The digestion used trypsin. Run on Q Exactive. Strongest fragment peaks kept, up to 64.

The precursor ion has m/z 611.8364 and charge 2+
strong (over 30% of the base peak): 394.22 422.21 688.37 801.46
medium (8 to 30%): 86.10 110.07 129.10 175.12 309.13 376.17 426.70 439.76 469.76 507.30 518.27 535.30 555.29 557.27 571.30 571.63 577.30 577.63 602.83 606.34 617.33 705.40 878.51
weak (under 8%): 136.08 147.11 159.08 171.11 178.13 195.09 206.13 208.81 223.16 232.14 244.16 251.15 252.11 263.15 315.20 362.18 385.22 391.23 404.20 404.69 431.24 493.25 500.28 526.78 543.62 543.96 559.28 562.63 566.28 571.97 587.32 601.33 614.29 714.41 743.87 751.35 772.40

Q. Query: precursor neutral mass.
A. M = (m/z − 1.00728) × 2 = 1221.658 Da.

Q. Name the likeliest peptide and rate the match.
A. LGGGHIAVSAQGR (confidence 0.99)

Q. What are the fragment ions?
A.
- immonium L/I, 86.10
- immonium H, 110.07
- int SA, 159.08
- b2, 171.11
- y1, 175.12
- int GH, 195.09
- int HI-CO, 223.16
- y2, 232.14
- int HI, 251.15
- int GGH, 252.11
- int GGGH, 309.13
- a5, 394.22
- b5-H2O, 404.20
- b5, 422.21
- y4, 431.24
- y9++, 469.76
- a6, 507.30
- y5, 518.27
- y11++, 526.78
- b6, 535.30
- y12++, 555.29
- prec-H2O++, 602.83
- b7, 606.34
- y6, 617.33
- y7, 688.37
- b8, 705.40
- y8, 801.46

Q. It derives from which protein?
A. ESX secretion-associated protein EspG (RAM_26685, A0A9R0UAG2), residues 212 to 224.

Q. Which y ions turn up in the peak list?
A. y1, y2, y4, y5, y6, y7, y8, y9, y11 and y12.

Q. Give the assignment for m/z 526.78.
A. The ion at m/z 526.78 is y11++, corresponding to the last 11 residues (GGHIAVSAQGR), charge 2+.